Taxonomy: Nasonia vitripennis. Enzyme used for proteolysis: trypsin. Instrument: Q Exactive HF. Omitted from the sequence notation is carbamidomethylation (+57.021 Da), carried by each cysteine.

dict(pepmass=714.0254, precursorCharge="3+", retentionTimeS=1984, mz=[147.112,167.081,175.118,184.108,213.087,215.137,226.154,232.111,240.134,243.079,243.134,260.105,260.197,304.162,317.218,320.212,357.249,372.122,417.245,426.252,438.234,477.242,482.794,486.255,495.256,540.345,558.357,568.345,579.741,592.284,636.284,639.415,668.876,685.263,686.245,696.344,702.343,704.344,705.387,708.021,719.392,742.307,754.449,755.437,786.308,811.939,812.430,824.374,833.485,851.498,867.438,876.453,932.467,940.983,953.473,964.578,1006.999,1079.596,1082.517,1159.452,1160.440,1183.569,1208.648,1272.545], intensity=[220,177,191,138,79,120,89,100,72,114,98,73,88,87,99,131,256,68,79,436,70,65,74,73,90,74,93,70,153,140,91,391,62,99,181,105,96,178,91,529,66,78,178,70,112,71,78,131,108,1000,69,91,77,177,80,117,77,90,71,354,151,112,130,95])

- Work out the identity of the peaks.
  147.112 (y1 +K), 260.197 (y2 +L), 357.249 (y3 +P), 639.415 (y6 +GPK), 320.212 (y6 2+), 754.449 (y7 +D), 851.498 (y8 +P), 426.252 (y8 2+), 964.578 (y9 +L), 482.794 (y9 2+), 1079.596 (y10 +D), 1208.648 (y11 +E), 668.876 (y12 2+ +K), 719.392 (y13 2+ +T), 811.939 (y15 2+ +NA), 876.453 (y16 2+ +E), 940.983 (y17 2+ +E), 260.105 (b2 +QM), 833.485 (y8-H2O), 417.245 (y8-H2O 2+), 932.467 (y17-NH3 2+), 243.079 (b2-NH3), 372.122 (b3-NH3), 685.263 (b6-H2O), 686.245 (b6-NH3), 786.308 (b7-H2O), 1159.452 (b10-NH3), 579.741 (b10-H2O 2+), 1272.545 (b11-NH3), 636.284 (b11-H2O 2+), 232.111 (a2), 708.021 (precursor-H2O 3+), 213.087 (internal-PD), 226.154 (internal-PK), 486.255 (internal-KEDL), 495.256 (internal-PDGPK)

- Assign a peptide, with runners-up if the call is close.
  1) QMEENATKEDLPDGPKPLK [0.99]